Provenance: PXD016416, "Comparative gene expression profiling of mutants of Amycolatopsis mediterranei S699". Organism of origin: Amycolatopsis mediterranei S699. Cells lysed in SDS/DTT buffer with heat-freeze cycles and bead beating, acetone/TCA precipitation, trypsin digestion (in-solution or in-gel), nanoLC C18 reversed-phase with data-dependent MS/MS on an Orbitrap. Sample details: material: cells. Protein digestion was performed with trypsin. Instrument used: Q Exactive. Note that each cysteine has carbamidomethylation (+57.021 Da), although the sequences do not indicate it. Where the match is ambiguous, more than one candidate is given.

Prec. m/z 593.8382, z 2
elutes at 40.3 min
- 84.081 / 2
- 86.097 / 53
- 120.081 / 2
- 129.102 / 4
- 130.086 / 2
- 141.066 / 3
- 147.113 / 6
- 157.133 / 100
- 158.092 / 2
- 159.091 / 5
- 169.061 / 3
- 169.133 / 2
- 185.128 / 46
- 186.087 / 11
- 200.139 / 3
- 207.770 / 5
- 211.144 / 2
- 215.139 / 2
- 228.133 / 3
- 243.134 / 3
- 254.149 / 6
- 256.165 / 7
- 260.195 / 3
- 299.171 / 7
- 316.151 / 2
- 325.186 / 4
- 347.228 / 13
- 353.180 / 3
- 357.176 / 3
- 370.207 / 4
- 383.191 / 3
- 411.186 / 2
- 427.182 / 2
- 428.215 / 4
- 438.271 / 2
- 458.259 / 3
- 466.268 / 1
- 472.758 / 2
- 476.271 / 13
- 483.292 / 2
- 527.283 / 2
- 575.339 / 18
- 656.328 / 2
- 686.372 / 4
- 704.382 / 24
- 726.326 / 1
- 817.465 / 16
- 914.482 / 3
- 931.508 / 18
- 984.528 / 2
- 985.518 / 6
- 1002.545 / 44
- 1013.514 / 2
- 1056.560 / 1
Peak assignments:
* 147.113 = y1 +K
* 260.195 = y2 +L
* 347.228 = y3 +S
* 476.271 = y4 +E
* 575.339 = y5 +V
* 704.382 = y6 +E
* 817.465 = y7 +L
* 931.508 = y8 +N
* 1002.545 = y9 +A
* 185.128 = b2 +AI
* 256.165 = b3 +A
* 370.207 = b4 +N
* 483.292 = b5 +L
* 129.102 = y1-H2O
* 130.086 = y1-NH3
* 458.259 = y4-H2O
* 686.372 = y6-H2O
* 914.482 = y8-NH3
* 984.528 = y9-H2O
* 985.518 = y9-NH3
* 353.180 = b4-NH3
* 157.133 = a2
* 158.092 = int. AN-CO
* 186.087 = int. AN
* 200.139 = int. NL-CO
* 215.139 = int. LE-CO
* 228.133 = int. NL
* 243.134 = int. LE
* 299.171 = int. IAN
* 316.151 = int. VES
* 357.176 = int. NLE
* 428.215 = int. ANLE
* 84.081 = Imm-K-NH3
* 86.097 = Imm-L/I
Hits: {"AIANLEVESLK": 0.99}
Chemical formula: C52H91N13O18
Precursor error: +1.1 ppm
Intensity explained: 90%
Bond coverage: 9 of 10
Protein: MaoC-like dehydratase (RAM_05575, A0A9R0NS67)
Order not shown by the fragments: A1-I2